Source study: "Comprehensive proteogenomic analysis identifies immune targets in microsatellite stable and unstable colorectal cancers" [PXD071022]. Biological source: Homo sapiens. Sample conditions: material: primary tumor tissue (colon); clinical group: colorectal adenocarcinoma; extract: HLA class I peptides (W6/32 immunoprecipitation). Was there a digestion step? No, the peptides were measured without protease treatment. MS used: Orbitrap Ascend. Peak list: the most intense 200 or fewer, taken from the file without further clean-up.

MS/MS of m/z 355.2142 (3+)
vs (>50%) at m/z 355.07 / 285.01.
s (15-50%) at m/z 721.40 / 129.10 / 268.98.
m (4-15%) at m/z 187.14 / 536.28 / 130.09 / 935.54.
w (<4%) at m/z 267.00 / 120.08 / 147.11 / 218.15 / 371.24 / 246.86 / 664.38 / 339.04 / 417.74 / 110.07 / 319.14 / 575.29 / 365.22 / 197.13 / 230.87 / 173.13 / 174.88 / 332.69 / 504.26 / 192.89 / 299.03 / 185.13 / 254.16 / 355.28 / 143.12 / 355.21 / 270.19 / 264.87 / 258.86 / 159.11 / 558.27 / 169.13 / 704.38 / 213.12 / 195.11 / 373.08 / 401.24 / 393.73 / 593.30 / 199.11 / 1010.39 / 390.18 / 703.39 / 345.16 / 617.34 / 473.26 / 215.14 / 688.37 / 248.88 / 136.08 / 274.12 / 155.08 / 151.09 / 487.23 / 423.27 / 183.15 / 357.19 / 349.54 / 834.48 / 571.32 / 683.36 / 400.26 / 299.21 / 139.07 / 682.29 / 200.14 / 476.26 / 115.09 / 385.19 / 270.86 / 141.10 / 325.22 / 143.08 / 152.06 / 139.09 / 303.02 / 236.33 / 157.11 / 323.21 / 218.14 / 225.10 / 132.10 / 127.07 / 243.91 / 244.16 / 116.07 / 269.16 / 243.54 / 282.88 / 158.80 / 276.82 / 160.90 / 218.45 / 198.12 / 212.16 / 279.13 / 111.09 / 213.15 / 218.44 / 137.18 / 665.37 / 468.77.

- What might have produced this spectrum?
  KTIGKGNFAK
P(correct): 99%
Competing matches: none

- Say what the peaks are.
  120.08 Imm-F | 129.10 y1-H2O | 130.09 y1-NH3 | 147.11 y1 | 200.14 y2-H2O | 213.12 b2-NH3 | 218.15 y2 | 299.21 internal-IGK | 319.14 internal-GNF | 325.22 b3-H2O | 332.69 y6 2+ | 349.54 precursor-NH3 3+ | 355.21 precursor 3+ | 357.19 internal-GKGN | 365.22 y3 | 390.18 internal-GNFA | 400.26 b4 | 417.74 y8 2+ | 536.28 y5 | 664.38 y6 | 704.38 y7-NH3 | 721.40 y7 | 834.48 y8 | 935.54 y9

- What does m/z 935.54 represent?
  Peak m/z 935.54 -> y9: the last 9 residues (TIGKGNFAK), charge 1+.

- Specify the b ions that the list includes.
  b4.

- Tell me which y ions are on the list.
  y1, y2, y3, y5, y6, y7, y8 and y9.